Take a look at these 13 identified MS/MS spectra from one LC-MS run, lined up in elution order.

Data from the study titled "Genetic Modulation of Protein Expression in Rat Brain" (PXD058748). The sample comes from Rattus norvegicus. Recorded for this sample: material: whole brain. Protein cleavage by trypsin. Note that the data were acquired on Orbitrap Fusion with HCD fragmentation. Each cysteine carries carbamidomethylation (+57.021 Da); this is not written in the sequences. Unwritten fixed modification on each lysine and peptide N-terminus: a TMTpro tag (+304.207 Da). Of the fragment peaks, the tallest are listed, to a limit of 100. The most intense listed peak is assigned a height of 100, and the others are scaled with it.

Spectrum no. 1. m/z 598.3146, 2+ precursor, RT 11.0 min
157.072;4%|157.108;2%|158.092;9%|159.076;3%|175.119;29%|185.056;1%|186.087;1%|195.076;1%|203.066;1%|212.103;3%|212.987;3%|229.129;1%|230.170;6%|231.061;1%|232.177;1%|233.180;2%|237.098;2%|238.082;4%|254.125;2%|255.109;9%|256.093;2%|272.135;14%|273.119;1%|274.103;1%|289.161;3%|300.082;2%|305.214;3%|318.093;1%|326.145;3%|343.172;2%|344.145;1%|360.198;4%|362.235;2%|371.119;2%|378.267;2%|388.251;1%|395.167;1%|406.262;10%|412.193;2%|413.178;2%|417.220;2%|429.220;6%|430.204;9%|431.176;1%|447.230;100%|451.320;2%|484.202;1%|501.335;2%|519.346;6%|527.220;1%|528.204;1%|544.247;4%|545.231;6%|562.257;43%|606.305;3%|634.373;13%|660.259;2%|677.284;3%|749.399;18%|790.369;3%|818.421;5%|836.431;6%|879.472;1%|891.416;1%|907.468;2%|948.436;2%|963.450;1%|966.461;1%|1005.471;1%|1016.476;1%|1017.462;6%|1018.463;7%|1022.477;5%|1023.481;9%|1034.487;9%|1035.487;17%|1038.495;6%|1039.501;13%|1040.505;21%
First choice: TLDDSANR, probability 0.99
Calculated monoisotopic mass: 1194.6165 Da
Cleavages seen: 7 of 7
Observed mass: 1194.615 Da
Fragment matches: 447.230 = y4, 562.257 = y5, 175.119 = y1, 749.399 = b4, 272.135 = y2-NH3, 634.373 = b3, 406.262 = b1, 430.204 = y4-NH3, 158.092 = y1-NH3, 519.346 = b2, 836.431 = b5, 545.231 = y5-NH3, 429.220 = y4-H2O, 818.421 = b5-H2O, 360.198 = y3, 544.247 = y5-H2O, 790.369 = y7, 305.214 = intact tag, 677.284 = y6, 289.161 = y2, 159.076 = internal SA, 907.468 = b6, 256.093 = internal DSA-H2O, 300.082 = internal DDS-H2O, 343.172 = y3-NH3, 660.259 = y6-NH3, 378.267 = a1, 157.108 = y1-H2O, 501.335 = b2-H2O, 344.145 = internal LDD, 185.056 = internal DS-H2O, 273.119 = y5-NH3^2+, 186.087 = internal AN, 274.103 = internal DSA, 318.093 = internal DDS, 203.066 = internal DS, 231.061 = internal DD, 879.472 = a6, 431.176 = internal LDDS

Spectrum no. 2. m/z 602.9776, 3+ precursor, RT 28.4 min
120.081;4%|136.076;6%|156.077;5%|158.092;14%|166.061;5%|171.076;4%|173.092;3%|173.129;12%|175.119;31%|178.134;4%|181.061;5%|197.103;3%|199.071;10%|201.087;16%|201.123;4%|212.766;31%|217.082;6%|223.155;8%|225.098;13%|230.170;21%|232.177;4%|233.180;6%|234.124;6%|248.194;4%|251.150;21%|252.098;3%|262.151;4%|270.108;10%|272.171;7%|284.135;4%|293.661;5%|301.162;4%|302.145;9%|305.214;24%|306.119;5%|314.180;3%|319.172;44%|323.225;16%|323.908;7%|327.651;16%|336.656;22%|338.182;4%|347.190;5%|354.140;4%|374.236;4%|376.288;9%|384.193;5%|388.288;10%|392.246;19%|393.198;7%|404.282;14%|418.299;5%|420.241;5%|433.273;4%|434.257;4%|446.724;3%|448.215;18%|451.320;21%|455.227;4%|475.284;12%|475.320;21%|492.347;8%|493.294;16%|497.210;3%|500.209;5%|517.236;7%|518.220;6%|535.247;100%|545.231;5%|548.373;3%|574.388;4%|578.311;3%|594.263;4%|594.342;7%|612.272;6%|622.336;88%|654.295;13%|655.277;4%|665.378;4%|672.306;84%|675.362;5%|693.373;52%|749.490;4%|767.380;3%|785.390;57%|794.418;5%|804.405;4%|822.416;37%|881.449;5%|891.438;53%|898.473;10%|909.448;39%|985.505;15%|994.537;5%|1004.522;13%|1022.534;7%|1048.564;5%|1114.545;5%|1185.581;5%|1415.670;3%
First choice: STEAESILHSEGSR, probability 0.99
Calculated monoisotopic mass: 1805.9080 Da
Cleavages seen: 13 of 13
Observed mass: 1805.911 Da
Fragment matches: 535.247 = y5, 622.336 = b3, 672.306 = y6, 785.390 = y7, 891.438 = b6-H2O, 693.373 = b4, 319.172 = y3, 909.448 = b6, 822.416 = b5, 175.119 = y1, 305.214 = intact tag, 336.656 = y6^2+, 251.150 = internal LH, 392.246 = b1, 448.215 = y4, 327.651 = y6-H2O^2+, 493.294 = b2, 201.087 = internal EA, 985.505 = y9, 158.092 = y1-NH3, 225.098 = internal HS, 654.295 = y6-H2O, 1004.522 = b7-H2O, 475.284 = b2-H2O, 173.129 = internal SI-CO, 898.473 = y8, 199.071 = internal ES-H2O, 302.145 = y3-NH3, 223.155 = internal LH-CO, 1022.534 = b7, 594.342 = a3, 517.236 = y5-H2O, 393.198 = y7^2+, 518.220 = y5-NH3, 217.082 = internal ES, 675.362 = b4-H2O, 1185.581 = y11, 1114.545 = y10, 994.537 = a7, 384.193 = y7-H2O^2+, 881.449 = y8-NH3, 794.418 = a5, 338.182 = internal LHS, 201.123 = internal SI, 665.378 = a4, 301.162 = y3-H2O, 262.151 = y2, 655.277 = y6-NH3, 354.140 = internal HSE, 804.405 = b5-H2O, 197.103 = internal HS-CO, 767.380 = y7-H2O, 1415.670 = y13, 173.092 = internal EA-CO

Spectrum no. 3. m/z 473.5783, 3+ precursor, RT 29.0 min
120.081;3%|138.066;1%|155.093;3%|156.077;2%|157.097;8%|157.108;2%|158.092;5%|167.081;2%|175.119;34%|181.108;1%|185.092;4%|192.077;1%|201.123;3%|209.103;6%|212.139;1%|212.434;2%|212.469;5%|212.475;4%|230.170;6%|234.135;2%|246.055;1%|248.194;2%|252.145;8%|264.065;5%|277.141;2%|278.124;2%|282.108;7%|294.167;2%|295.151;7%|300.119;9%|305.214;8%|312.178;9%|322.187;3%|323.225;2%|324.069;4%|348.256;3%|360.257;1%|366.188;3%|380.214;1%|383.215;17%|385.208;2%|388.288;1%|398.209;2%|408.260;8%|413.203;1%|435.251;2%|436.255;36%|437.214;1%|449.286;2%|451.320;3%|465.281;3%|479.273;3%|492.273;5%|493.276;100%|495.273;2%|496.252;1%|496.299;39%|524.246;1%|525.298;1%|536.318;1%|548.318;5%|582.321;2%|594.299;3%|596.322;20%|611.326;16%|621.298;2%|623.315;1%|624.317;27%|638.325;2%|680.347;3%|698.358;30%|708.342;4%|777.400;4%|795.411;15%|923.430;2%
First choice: MGMPSDLAHR, probability 0.99
Calculated monoisotopic mass: 1417.7131 Da
Cleavages seen: 9 of 9
Observed mass: 1417.713 Da
Fragment matches: 493.276 = b2, 496.299 = y4, 436.255 = b1, 175.119 = y1, 698.358 = y6, 624.317 = b3, 596.322 = a3, 383.215 = y3, 611.326 = y5, 795.411 = y7, 300.119 = internal PSD, 312.178 = y2, 408.260 = a1, 157.097 = internal PS-CO, 305.214 = intact tag, 282.108 = internal PSD-H2O, 295.151 = y2-NH3, 209.103 = internal AH, 158.092 = y1-NH3, 777.400 = y7-H2O, 185.092 = internal PS, 322.187 = internal LAH, 465.281 = a2, 479.273 = y4-NH3, 366.188 = y3-NH3, 680.347 = y6-H2O, 594.299 = y5-NH3, 167.081 = internal PS-H2O, 157.108 = y1-H2O, 923.430 = b6, 294.167 = y2-H2O, 621.298 = internal PSDLAH, 398.209 = y7^2+, 413.203 = internal PSDL, 181.108 = internal AH-CO, 437.214 = internal DLAH

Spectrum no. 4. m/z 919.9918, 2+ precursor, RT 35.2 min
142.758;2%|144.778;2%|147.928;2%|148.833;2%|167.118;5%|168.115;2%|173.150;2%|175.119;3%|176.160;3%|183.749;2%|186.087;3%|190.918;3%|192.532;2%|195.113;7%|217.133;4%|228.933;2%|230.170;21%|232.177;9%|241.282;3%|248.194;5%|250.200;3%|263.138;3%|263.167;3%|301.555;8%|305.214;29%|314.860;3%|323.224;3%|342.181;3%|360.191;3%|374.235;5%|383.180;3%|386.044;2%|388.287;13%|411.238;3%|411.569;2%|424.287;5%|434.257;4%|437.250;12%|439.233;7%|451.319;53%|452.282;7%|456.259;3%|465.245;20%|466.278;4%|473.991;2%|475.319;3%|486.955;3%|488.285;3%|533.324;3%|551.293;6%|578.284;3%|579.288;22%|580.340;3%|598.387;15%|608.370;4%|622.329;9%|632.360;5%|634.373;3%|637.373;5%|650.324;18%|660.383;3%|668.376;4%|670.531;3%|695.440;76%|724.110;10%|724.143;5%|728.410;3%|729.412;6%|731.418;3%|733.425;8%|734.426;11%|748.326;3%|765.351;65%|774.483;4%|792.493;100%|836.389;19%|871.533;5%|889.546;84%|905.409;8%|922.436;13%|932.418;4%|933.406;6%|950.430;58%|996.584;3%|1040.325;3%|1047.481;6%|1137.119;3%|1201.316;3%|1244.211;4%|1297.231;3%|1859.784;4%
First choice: CNADANPPPFK, probability 0.99
Calculated monoisotopic mass: 1837.9642 Da
Cleavages seen: 10 of 10
Observed mass: 1837.969 Da
Fragment matches: 792.493 = y4, 889.546 = y5, 695.440 = y3, 765.351 = b4, 950.430 = b6, 451.319 = y1, 305.214 = intact tag, 579.288 = b2, 465.245 = b1, 836.389 = b5, 650.324 = b3, 598.387 = y2, 922.436 = a6, 437.250 = a1, 622.329 = a3, 195.113 = internal PP, 439.233 = internal PPPF, 1047.481 = b7, 551.293 = a2, 933.406 = b6-NH3, 167.118 = internal PP-CO, 932.418 = b6-H2O, 774.483 = y4-H2O, 186.087 = internal NA, 342.181 = internal PPF, 748.326 = b4-NH3

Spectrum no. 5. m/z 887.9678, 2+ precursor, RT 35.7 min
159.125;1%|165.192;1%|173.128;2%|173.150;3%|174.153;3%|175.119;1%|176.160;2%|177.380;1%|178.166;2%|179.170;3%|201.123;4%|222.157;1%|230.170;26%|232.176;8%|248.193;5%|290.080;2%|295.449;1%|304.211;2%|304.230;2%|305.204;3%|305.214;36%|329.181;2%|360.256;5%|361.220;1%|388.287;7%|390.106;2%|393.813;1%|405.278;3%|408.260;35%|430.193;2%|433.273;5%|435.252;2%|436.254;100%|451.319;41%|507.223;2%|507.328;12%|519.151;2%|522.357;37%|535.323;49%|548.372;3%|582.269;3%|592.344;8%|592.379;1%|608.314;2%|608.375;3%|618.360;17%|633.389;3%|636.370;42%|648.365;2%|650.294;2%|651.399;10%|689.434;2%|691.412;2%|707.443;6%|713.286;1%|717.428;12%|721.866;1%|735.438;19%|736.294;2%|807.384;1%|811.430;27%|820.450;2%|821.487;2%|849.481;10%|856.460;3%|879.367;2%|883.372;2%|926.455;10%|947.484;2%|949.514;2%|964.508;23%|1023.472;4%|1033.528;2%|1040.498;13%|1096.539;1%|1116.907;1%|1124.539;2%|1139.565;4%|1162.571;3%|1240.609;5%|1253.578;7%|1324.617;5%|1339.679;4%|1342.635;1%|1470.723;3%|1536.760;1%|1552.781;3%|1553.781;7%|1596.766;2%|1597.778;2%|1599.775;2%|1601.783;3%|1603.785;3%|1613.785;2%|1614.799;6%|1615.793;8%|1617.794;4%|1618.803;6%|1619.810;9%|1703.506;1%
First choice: MVTVNDCEAK, probability 0.99
Calculated monoisotopic mass: 1773.9250 Da
Cleavages seen: 9 of 9
Observed mass: 1773.921 Da
Fragment matches: 436.254 = b1, 535.323 = b2, 636.370 = b3, 451.319 = y1, 522.357 = y2, 305.214 = intact tag, 408.260 = a1, 811.430 = y4, 964.508 = b6, 735.438 = b4, 618.360 = b3-H2O, 1040.498 = y6, 717.428 = b4-H2O, 507.328 = a2, 651.399 = y3, 926.455 = y5, 849.481 = b5, 1253.578 = b8, 707.443 = a4, 1240.609 = y8, 1324.617 = b9, 1139.565 = y7, 1023.472 = y6-NH3, 1339.679 = y9, 201.123 = internal VT, 608.375 = a3, 633.389 = y3-H2O, 390.106 = internal NDC, 1124.539 = b7, 290.080 = internal CE, 173.128 = internal VT-CO, 821.487 = a5, 430.193 = internal TVND, 947.484 = b6-NH3, 519.151 = internal NDCE, 1096.539 = a7

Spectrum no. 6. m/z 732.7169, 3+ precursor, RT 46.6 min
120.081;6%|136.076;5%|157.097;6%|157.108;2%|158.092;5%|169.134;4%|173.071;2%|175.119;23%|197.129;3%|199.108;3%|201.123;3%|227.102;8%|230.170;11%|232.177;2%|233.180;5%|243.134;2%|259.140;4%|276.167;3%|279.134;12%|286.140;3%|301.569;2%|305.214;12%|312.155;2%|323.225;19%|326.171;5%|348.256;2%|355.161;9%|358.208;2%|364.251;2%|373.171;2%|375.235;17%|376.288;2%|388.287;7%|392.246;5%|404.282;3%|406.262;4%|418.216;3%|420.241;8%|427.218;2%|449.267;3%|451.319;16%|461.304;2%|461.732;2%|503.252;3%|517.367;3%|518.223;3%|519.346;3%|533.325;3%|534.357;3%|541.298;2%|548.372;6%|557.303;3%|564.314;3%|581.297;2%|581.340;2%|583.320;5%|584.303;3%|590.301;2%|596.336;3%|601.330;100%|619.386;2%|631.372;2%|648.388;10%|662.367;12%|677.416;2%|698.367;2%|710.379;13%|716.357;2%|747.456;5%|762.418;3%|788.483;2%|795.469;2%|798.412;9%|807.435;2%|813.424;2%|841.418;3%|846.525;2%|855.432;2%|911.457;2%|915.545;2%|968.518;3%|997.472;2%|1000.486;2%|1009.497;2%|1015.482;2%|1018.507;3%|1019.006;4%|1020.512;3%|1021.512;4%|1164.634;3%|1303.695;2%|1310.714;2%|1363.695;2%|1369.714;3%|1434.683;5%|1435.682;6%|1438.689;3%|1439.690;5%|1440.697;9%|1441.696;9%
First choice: SGFGGMSSPVIRDPEVTR, probability 0.99
Calculated monoisotopic mass: 2195.1329 Da
Cleavages seen: 11 of 17
Observed mass: 2195.129 Da
Fragment matches: 601.330 = y5, 175.119 = y1, 375.235 = y3, 710.379 = b5, 305.214 = intact tag, 798.412 = b13^2+, 227.102 = internal PE, 120.081 = immonium F, 326.171 = internal PEV, 158.092 = y1-NH3, 583.320 = y5-H2O, 392.246 = b1, 169.134 = internal PV-CO, 259.140 = y2-NH3, 584.303 = y5-NH3, 199.108 = internal PE-CO, 449.267 = b2, 197.129 = internal PV, 596.336 = b3, 968.518 = y8-NH3, 1164.634 = y10-NH3, 276.167 = y2, 841.418 = b6, 201.123 = internal VT, 364.251 = a1, 716.357 = y6, 1015.482 = b8, 911.457 = b15^2+, 813.424 = a6, 581.340 = internal PVIRD, 427.218 = internal PEVT, 157.108 = y1-H2O, 997.472 = b8-H2O, 855.432 = y7-NH3, 358.208 = y3-NH3

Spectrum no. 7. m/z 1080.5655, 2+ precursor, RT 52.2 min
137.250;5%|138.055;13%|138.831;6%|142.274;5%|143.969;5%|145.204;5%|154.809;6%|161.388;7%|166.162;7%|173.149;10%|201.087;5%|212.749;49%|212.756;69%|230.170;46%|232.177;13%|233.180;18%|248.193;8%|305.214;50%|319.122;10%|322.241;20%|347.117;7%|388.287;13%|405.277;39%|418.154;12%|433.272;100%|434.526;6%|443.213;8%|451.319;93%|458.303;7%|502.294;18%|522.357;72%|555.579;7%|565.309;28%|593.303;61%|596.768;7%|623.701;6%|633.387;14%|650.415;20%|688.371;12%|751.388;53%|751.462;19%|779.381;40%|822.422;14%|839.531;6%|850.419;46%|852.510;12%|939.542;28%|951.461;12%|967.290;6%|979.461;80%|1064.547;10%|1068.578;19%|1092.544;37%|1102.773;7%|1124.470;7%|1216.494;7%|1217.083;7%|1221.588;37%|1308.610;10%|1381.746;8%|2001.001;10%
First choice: QCWAELESTTQAK, probability 0.99
Calculated monoisotopic mass: 2159.1178 Da
Cleavages seen: 12 of 12
Observed mass: 2159.116 Da
Fragment matches: 433.272 = b1, 451.319 = y1, 979.461 = b5, 522.357 = y2, 593.303 = b2, 751.388 = a3, 305.214 = intact tag, 850.419 = b4, 779.381 = b3, 405.277 = a1, 1092.544 = b6, 1221.588 = b7, 939.542 = y6, 565.309 = a2, 650.415 = y3, 1068.578 = y7, 751.462 = y4, 822.422 = a4, 633.387 = y3-NH3, 418.154 = internal CWA, 852.510 = y5, 951.461 = a5, 319.122 = internal CW-CO, 1064.547 = a6, 1308.610 = b8, 1381.746 = y10, 443.213 = internal AELE, 347.117 = internal CW, 201.087 = internal AE

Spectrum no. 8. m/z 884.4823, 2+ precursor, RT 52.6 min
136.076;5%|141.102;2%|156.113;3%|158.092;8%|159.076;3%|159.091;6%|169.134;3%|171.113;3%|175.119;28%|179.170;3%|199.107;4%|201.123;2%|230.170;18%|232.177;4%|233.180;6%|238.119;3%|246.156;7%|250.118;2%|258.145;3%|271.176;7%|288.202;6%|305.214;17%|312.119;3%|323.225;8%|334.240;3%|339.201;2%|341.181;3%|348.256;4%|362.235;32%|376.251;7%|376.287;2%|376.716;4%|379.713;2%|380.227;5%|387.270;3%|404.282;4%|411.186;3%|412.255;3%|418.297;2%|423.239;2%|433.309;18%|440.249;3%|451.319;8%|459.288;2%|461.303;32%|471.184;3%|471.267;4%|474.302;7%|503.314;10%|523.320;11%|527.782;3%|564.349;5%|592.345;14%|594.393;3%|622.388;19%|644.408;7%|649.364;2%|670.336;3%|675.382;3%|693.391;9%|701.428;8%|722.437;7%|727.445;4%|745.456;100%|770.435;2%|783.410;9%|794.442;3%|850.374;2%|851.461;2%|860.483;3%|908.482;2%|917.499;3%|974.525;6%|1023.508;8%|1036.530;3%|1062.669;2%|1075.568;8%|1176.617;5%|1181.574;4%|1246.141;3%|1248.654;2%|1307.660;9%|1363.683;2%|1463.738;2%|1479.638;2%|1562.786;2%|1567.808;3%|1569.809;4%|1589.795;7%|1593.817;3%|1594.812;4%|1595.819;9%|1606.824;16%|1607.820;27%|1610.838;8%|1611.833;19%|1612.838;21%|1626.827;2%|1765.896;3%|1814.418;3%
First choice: GVMTTGGDTGLSVIR, probability 0.99
Calculated monoisotopic mass: 1766.9521 Da
Cleavages seen: 14 of 14
Observed mass: 1766.950 Da
Fragment matches: 745.456 = y7, 461.303 = b2, 362.235 = b1, 175.119 = y1, 433.309 = a2, 305.214 = intact tag, 592.345 = b3, 1307.660 = y13, 693.391 = b4, 158.092 = y1-NH3, 1023.508 = b8, 1075.568 = y11, 644.408 = y6, 271.176 = y2-NH3, 474.302 = y4, 974.525 = y10, 288.202 = y2, 1176.617 = y12, 564.349 = a3, 727.445 = y7-H2O, 1181.574 = b10, 387.270 = y3, 860.483 = y8, 159.076 = internal TG, 334.240 = a1, 917.499 = y9, 258.145 = internal GLS, 171.113 = internal GL, 675.382 = b4-H2O, 794.442 = b5, 908.482 = b7, 1363.683 = b12-H2O, 851.461 = b6, 201.123 = internal LS

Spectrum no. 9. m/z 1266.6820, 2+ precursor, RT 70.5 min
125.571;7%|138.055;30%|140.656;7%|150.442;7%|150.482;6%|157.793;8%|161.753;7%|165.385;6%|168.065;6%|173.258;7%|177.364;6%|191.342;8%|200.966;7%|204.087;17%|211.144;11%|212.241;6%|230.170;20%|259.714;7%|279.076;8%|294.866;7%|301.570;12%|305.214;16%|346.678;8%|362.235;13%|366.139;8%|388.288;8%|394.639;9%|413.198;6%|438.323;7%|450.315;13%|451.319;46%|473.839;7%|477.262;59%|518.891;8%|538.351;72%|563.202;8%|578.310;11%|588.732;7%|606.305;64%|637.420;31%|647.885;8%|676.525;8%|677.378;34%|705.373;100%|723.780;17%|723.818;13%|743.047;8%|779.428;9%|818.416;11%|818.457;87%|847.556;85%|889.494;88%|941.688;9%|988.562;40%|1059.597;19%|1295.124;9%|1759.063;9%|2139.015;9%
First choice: GDEVIAVASM(+15.99)NYDPIVSK, probability 0.99
Calculated monoisotopic mass: 2531.3438 Da
Cleavages seen: 12 of 17
Observed mass: 2531.349 Da
Fragment matches: 705.373 = b4, 889.494 = b6, 818.457 = b5, 847.556 = y5, 538.351 = y2, 606.305 = b3, 477.262 = b2, 451.319 = y1, 988.562 = b7, 677.378 = a4, 637.420 = y3, 1059.597 = b8, 305.214 = intact tag, 362.235 = b1, 578.310 = a3, 211.144 = internal PI

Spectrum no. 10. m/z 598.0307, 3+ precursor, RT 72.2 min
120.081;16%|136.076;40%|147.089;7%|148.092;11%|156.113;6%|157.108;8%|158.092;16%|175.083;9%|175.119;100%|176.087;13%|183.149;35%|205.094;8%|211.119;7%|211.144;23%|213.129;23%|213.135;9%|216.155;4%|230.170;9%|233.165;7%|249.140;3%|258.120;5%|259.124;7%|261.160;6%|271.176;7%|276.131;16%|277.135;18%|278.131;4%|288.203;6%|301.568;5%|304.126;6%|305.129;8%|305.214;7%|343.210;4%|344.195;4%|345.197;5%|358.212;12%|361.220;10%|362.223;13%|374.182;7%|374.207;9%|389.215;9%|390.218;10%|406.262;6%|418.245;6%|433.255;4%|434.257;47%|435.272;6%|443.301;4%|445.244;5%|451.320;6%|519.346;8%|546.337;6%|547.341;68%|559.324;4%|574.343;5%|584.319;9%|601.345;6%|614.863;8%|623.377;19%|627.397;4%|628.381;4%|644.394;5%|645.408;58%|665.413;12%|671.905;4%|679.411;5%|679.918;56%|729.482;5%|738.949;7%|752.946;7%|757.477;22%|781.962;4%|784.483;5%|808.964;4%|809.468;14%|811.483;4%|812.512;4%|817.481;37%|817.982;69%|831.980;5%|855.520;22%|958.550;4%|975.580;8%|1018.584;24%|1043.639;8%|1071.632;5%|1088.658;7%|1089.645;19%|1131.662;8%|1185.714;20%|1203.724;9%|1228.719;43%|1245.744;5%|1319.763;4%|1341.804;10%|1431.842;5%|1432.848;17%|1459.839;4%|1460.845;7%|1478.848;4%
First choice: ELPLYARPIFLR, probability 0.99
Calculated monoisotopic mass: 1791.0732 Da
Cleavages seen: 8 of 11
Observed mass: 1791.070 Da
Fragment matches: 175.119 = y1, 547.341 = b2, 645.408 = y5, 679.918 = y11^2+, 434.257 = b1, 1228.719 = y10-NH3, 136.076 = immonium Y, 183.149 = internal LP-CO, 1018.584 = y8-NH3, 211.144 = internal LP, 757.477 = b4, 855.520 = y7-NH3, 623.377 = y10^2+, 120.081 = immonium F, 158.092 = y1-NH3, 358.212 = internal PIF, 1341.804 = y11-NH3, 374.207 = internal PLY, 614.863 = y10-NH3^2+, 1131.662 = y9-NH3, 519.346 = a2, 157.108 = y1-H2O, 271.176 = y2-NH3, 233.165 = internal IF-CO, 752.946 = b10^2+, 305.214 = intact tag, 435.272 = y3, 418.245 = y3-NH3, 288.203 = y2, 601.345 = internal PLYAR, 261.160 = internal IF, 406.262 = a1, 679.411 = b9^2+, 729.482 = a4, 644.394 = b3, 784.483 = y6-NH3, 574.343 = b7^2+, 1245.744 = y10, 445.244 = internal PLYA, 628.381 = y5-NH3

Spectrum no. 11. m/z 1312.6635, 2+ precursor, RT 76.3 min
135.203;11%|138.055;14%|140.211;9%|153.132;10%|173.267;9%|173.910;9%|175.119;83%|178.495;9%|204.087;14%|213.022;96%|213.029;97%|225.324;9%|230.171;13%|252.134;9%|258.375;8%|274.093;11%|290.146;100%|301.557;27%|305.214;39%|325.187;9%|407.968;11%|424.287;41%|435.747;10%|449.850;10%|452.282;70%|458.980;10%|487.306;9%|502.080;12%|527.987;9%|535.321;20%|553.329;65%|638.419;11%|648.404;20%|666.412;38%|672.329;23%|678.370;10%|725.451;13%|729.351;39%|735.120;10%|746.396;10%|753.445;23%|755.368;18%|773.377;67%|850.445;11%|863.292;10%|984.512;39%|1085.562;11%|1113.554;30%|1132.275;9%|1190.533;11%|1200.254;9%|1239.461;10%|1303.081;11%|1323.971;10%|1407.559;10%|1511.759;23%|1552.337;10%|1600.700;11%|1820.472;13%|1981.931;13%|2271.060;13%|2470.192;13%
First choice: FTLSCAEPATLQLDTPVADDR, probability 0.99
Calculated monoisotopic mass: 2623.3124 Da
Cleavages seen: 10 of 20
Observed mass: 2623.312 Da
Fragment matches: 290.146 = y2, 175.119 = y1, 452.282 = b1, 773.377 = y7, 553.329 = b2, 424.287 = a1, 984.512 = b6, 305.214 = intact tag, 666.412 = b3, 1113.554 = b7, 672.329 = y6, 753.445 = b4, 1511.759 = y14, 648.404 = b3-H2O, 535.321 = b2-H2O, 755.368 = y7-H2O, 725.451 = a4, 1085.562 = a7, 638.419 = a3

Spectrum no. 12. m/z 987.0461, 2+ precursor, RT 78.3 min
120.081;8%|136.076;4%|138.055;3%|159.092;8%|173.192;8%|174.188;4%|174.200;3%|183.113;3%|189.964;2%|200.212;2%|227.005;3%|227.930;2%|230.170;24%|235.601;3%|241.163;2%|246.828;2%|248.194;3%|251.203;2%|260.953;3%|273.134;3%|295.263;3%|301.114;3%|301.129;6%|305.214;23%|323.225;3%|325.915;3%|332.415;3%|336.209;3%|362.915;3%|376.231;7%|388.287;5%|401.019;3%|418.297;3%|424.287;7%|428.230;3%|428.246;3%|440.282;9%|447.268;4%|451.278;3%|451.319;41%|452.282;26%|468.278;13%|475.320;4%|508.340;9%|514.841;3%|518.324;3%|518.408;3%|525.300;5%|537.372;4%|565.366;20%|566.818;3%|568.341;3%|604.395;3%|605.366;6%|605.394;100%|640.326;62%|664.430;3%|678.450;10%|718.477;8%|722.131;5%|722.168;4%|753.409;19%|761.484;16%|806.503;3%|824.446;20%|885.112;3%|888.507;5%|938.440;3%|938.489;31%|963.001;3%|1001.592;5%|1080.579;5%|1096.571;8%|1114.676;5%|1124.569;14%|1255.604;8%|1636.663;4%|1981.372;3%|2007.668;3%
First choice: YGDLANWMIPGK, probability 0.99
Calculated monoisotopic mass: 1972.0737 Da
Cleavages seen: 11 of 11
Observed mass: 1972.078 Da
Fragment matches: 605.394 = y3, 640.326 = b3, 451.319 = y1, 938.489 = b6, 305.214 = intact tag, 824.446 = b5, 753.409 = b4, 1124.569 = b7, 468.278 = b1, 440.282 = a1, 508.340 = y2, 1096.571 = a7, 159.092 = immonium W, 1255.604 = b8, 718.477 = y4, 301.129 = internal NW, 525.300 = b2, 136.076 = immonium Y, 273.134 = internal NW-CO

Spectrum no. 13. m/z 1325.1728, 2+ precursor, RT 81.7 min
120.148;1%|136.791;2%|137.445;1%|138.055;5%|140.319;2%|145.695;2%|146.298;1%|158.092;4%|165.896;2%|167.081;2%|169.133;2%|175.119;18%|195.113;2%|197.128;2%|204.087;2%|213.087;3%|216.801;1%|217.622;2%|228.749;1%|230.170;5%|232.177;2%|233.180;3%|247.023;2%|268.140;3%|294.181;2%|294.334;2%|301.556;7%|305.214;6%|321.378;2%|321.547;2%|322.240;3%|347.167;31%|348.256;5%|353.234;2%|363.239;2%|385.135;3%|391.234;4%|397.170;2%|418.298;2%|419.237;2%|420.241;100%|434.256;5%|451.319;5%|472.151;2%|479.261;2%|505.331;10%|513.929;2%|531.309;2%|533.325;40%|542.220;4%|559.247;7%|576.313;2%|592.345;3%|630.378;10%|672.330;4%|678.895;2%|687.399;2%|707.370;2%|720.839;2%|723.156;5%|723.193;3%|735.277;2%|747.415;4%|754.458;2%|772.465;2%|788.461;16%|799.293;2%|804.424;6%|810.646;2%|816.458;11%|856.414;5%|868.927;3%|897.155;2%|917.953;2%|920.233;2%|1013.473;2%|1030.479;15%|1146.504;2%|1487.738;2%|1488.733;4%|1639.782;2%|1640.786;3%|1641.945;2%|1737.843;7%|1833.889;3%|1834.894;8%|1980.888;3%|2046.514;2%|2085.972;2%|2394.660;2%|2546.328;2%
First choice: DLPWPPPVGQLDSSPSLPDGDR, probability 0.99
Calculated monoisotopic mass: 2648.3407 Da
Cleavages seen: 12 of 21
Observed mass: 2648.331 Da
Fragment matches: 420.241 = b1, 533.325 = b2, 347.167 = y3, 175.119 = y1, 788.461 = a4, 1030.479 = y10, 816.458 = b4, 630.378 = b3, 505.331 = a2, 559.247 = y5, 305.214 = intact tag, 856.414 = y8, 158.092 = y1-NH3, 391.234 = internal PPPV, 672.330 = y6, 542.220 = y5-NH3, 1640.786 = y16 isotope, 868.927 = y17^2+, 1833.889 = y18, 213.087 = internal PD, 385.135 = internal PDGD, 592.345 = internal PPVGQL, 1639.782 = y16, 197.128 = internal PV, 576.313 = internal PPPVGQ, 294.181 = internal PPV, 479.261 = internal PPVGQ, 169.133 = internal PV-CO, 195.113 = internal PP